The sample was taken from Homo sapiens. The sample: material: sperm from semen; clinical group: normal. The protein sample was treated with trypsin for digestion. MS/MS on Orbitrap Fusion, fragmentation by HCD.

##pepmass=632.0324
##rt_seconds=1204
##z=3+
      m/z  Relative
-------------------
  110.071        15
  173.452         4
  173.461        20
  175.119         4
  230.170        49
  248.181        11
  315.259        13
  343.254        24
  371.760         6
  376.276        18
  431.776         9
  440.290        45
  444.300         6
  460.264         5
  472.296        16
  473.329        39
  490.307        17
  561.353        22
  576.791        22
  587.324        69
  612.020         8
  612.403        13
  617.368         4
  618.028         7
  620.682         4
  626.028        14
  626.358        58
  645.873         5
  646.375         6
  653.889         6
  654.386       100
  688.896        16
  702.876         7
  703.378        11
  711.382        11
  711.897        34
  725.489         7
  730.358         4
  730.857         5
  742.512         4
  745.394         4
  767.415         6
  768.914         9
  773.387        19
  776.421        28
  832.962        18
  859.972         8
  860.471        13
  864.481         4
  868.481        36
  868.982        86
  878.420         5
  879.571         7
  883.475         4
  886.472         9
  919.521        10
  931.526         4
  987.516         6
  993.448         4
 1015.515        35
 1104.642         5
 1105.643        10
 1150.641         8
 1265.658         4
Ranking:
#1 [TMT6plex]-LEN[Deamidated]GELEHIRPK[TMT6plex], probability 0.99
PTMs: a TMT 6/10/11-plex tag on the N-terminus, deamidation on N3 and a TMT 6/10/11-plex tag on K12
Chemical formula: C78[13C]8H142N20[15N]2O25
Calculated monoisotopic mass: 1893.0726 Da
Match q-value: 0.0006
Source protein: Platelet-activating factor acetylhydrolase IB subunit alpha1 (PAFAH1B3, Q15102)
Residues: 84-95
Order taken from the database: G4-E5
Interpreted peaks: y1 376.276; y2 473.329; y4 742.512; y4²⁺ 371.760; y5 879.571; y5²⁺ 440.290; y7²⁺ 561.353; y9²⁺ 654.386; y10²⁺ 711.897; y11²⁺ 776.421; b1 343.254; b2 472.296; b3 587.324; b5 773.387; b6 886.472; b7 1015.515; b8²⁺ 576.791; b9 1265.658; b10²⁺ 711.382; y3-NH3 612.403; y4-NH3 725.489; y5-NH3²⁺ 431.776; y9-NH3²⁺ 645.873; y11-H2O²⁺ 767.415; b10-NH3²⁺ 702.876; a1 315.259; a2 444.300; a5 745.394; a7 987.516; parent-H2O³⁺ 626.028; parent-NH3³⁺ 626.358; imm. H 110.071; intact tag 230.170; y9-NH3²⁺+i 646.375; b10-NH3²⁺+i 703.378